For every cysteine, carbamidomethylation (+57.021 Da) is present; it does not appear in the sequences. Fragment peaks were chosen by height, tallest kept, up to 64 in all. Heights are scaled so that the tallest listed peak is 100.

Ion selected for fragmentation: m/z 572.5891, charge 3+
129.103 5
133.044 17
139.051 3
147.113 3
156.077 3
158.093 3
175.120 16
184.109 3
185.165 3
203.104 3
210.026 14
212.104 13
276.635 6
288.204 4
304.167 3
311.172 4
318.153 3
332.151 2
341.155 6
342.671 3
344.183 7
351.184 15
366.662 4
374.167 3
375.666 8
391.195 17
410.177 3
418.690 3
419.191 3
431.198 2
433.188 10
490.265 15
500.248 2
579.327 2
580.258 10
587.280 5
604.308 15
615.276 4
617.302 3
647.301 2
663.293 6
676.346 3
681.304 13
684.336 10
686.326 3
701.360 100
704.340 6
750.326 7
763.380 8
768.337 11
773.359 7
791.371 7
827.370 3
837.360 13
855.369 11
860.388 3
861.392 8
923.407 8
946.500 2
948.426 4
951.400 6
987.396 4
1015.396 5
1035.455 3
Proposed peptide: RM[Oxidation]EFTSSCPNVSER [near certain]
Monoisotopic mass: 1714.7403 Da
Explained intensity: 77%
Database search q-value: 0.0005
Protein's organism: Homo sapiens
Precursor neutral mass: 1714.745 Da
Order taken from the database: R1-E3, S12-E13
Assigned peaks: imm C(cam) (133.044) | y1-17 (158.093) | y1 (175.120) | int(PN-28) (184.109) | int(PN) (212.104) | int(PNV) (311.172) | b5-18(2+) (332.151) | b5(2+) (341.155) | y6-17(2+) (342.671) | y6(2+) (351.184) | y3-17 (374.167) | b6-18(2+) (375.666) | y3 (391.195) | y7(2+) (431.198) | b3 (433.188) | y4 (490.265) | b4 (580.258) | y5-17 (587.280) | y5 (604.308) | b5-64 (617.302) | b11(2+) (663.293) | b5 (681.304) | y6-17 (684.336) | y6 (701.360) | b6-64 (704.340) | b6-18 (750.326) | b6 (768.337) | b7-64 (791.371) | a7 (827.370) | b7-18 (837.360) | b7 (855.369) | y7 (861.392) | y8 (948.426) | b8-64 (951.400) | b8 (1015.396) | y9 (1035.455)

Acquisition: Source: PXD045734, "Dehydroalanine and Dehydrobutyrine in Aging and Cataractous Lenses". Organism(s): Homo sapiens. Conditions of this sample: material: lens fiber cells; extract: urea-insoluble fraction. Cleaved with trypsin. Instrument = Q Exactive; fragmentation = HCD.